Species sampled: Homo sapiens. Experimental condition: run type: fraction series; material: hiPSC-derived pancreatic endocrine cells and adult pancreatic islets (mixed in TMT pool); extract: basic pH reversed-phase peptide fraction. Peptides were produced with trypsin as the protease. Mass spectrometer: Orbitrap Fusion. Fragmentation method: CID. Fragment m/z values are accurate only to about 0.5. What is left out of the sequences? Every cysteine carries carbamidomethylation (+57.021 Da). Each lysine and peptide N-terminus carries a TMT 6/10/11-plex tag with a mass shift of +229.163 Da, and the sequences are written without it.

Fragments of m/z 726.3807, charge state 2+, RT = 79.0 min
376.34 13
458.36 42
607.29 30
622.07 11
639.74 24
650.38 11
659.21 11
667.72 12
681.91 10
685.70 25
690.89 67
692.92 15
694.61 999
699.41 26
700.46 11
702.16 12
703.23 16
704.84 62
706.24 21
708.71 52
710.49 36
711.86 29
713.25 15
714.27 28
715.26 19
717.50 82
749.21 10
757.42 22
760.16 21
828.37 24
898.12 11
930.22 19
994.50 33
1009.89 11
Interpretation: LDLMM(+15.99)NVNTR (confidence 45%) or LDLM(+15.99)MNVNTR (confidence 15%) or none of these (confidence 40%)
Annotated peaks (first sequence):
376.34 13 ?
458.36 42 b2
607.29 30 ?
622.07 11 ?
639.74 24 ?
650.38 11 ?
659.21 11 ?
667.72 12 ?
681.91 10 ?
685.70 25 ?
690.89 67 ?
692.92 15 ?
694.61 999 ?
699.41 26 ?
700.46 11 ?
702.16 12 ?
703.23 16 ?
704.84 62 ?
706.24 21 ?
708.71 52 ?
710.49 36 ?
711.86 29 ?
713.25 15 ?
714.27 28 ?
715.26 19 ?
717.50 82 parent-H2O^2+
749.21 10 ?
757.42 22 ?
760.16 21 ?
828.37 24 ?
898.12 11 ?
930.22 19 ?
994.50 33 y8
1009.89 11 ?